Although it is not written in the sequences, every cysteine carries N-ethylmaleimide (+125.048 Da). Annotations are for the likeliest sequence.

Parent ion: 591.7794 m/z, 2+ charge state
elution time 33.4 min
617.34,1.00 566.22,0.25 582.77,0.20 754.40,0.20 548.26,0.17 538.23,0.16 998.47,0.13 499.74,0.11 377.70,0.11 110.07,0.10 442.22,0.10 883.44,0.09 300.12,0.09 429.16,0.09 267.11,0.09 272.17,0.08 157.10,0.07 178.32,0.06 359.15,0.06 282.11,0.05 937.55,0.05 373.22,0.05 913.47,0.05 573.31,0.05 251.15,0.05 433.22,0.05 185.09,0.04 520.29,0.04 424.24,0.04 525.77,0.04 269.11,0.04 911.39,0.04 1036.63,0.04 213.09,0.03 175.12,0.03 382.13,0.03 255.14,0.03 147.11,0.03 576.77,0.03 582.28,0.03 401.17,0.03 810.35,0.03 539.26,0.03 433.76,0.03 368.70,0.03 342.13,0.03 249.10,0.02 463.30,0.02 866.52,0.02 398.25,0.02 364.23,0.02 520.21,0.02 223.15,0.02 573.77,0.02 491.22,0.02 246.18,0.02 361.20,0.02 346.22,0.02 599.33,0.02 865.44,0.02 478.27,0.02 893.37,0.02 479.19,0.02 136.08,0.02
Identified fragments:
175.12 → y1 +R
272.17 → y2 +P
373.22 → y3 +T
520.29 → y4 +F
617.34 → y5 +P
754.40 → y6 +H
377.70 → y6++
883.44 → y7 +E
442.22 → y7++
998.47 → y8 +D
499.74 → y8++
548.26 → y9++ +P
185.09 → b2 +SP
300.12 → b3 +D
429.16 → b4 +E
566.22 → b5 +H
810.35 → b7 +PF
911.39 → b8 +T
255.14 → y2-NH3
599.33 → y5-H2O
368.70 → y6-H2O++
433.22 → y7-H2O++
491.22 → y8-NH3++
539.26 → y9-H2O++
282.11 → b3-H2O
157.10 → a2
401.17 → a4
538.23 → a5
582.77 → prec-H2O++
213.09 → int. PD
249.10 → int. EH-H2O
267.11 → int. EH
342.13 → int. PDE
382.13 → int. DEH
479.19 → int. PDEH
110.07 → immonium H
What it could be:
* SPDEHPFTPR: 99%
Elemental formula: C52H75N15O17
Bond coverage: 9 of 9
Peptide ends: one end was not made by the enzyme
Residues the ladder does not order: none

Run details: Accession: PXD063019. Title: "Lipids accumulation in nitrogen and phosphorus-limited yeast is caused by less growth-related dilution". Species in the dataset: Yarrowia lipolytica and Rhodotorula toruloides. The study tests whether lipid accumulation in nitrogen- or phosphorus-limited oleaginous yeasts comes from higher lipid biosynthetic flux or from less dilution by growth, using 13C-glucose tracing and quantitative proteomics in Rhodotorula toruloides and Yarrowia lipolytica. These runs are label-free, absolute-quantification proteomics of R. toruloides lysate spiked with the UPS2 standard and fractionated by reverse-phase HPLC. Cryomilled cells lysed in SDS, reduced, NEM-alkylated, methanol-chloroform precipitated, UPS2 spiked, LysC/trypsin digested, medium-pH reverse-phase fractionated into 24 fractions; label-free DDA on nLC-1200 with Orbitrap Fusion Lumos, 90-min gradient. Recorded for this sample: strain: IFO0880; material: cells; method: label-free data-dependent acquisition, Orbitrap Fusion Lumos. The sample was digested using trypsin. Fragmentation was carried out by HCD.